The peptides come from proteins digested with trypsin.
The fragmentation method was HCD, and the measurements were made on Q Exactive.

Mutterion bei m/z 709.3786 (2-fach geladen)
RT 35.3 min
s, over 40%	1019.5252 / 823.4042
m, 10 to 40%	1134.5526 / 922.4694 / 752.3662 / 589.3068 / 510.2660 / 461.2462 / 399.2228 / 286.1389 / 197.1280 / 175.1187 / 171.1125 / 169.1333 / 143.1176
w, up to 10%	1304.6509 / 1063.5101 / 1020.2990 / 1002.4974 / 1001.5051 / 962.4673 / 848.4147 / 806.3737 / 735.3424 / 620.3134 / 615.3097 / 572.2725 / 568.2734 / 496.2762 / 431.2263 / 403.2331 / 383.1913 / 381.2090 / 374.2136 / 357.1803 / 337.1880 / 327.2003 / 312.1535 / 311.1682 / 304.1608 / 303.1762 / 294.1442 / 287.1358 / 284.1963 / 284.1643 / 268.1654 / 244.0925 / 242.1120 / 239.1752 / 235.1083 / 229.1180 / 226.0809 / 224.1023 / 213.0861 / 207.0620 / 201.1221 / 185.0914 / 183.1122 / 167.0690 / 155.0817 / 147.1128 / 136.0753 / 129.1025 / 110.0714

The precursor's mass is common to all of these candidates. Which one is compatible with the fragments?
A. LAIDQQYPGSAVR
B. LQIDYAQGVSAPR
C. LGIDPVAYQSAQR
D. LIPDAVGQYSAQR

Selected: C, LGIDPVAYQSAQR. A count of matched b and y ions gives 2 for A, 3 for B, 16 for C and 6 for D.

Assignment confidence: almost certain, 99%
Assignments: 136.08 imm. Y, 143.12 a2+, 169.13 int. PV-CO, 171.11 b2+, 175.12 y1+, 185.09 int. DP-CO, 197.13 int. PV, 201.12 int. ID-CO, 213.09 int. DP, 229.12 int. ID, 235.11 int. AY, 268.17 int. PVA, 284.20 b3+, 286.14 int. GID, 287.14 int. QSA, 303.18 y2+, 312.15 int. DPV, 374.21 y3+, 381.21 b4-H2O+, 383.19 int. GIDP, 399.22 b4+, 431.23 int. PVAY, 461.25 y4+, 496.28 b5+, 510.27 y9++, 572.27 y5-NH3+, 589.31 y5+, 735.34 y6-NH3+, 752.37 y6+, 806.37 y7-NH3+, 823.40 y7+, 922.47 y8+, 1001.51 y9-H2O+, 1002.50 y9-NH3+, 1019.53 y9+, 1134.55 y10+, 1304.65 y12+